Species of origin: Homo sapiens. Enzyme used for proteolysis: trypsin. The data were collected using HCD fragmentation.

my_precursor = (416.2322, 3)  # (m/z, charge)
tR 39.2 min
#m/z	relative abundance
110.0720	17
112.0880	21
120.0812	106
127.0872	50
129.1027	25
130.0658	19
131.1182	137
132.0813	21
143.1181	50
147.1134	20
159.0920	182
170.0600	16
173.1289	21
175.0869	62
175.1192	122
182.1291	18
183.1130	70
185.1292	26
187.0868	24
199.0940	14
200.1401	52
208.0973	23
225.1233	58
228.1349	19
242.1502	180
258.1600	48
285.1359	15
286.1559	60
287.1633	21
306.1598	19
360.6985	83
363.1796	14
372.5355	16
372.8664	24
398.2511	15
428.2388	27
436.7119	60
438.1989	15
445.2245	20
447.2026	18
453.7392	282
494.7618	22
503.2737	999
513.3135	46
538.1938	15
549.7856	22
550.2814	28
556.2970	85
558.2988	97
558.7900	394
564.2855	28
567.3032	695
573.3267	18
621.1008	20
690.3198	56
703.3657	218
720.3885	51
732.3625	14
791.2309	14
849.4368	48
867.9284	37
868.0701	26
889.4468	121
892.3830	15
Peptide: IQVWFQNRR - 0.99
Modified residues: none
Precursor mass error: +1.4 ppm
Precursor neutral mass: 1245.675 Da
Marked peaks: y1 175.1192, y4 573.3267, y4++ 287.1633, y5 720.3885, y5++ 360.6985, y6++ 453.7392, y7++ 503.2737, y8++ 567.3032, b2 242.1502, y3-NH3 428.2388, y4-NH3 556.2970, y5-NH3 703.3657, y6-NH3 889.4468, y6-NH3++ 445.2245, y7-NH3++ 494.7618, y8-NH3++ 558.7900, b2-NH3 225.1233, internal QV-CO 200.1401, internal QV 228.1349, internal VW-CO 258.1600, internal VW 286.1559, imm R-NH3 112.0880, imm F 120.0812, imm W 159.0920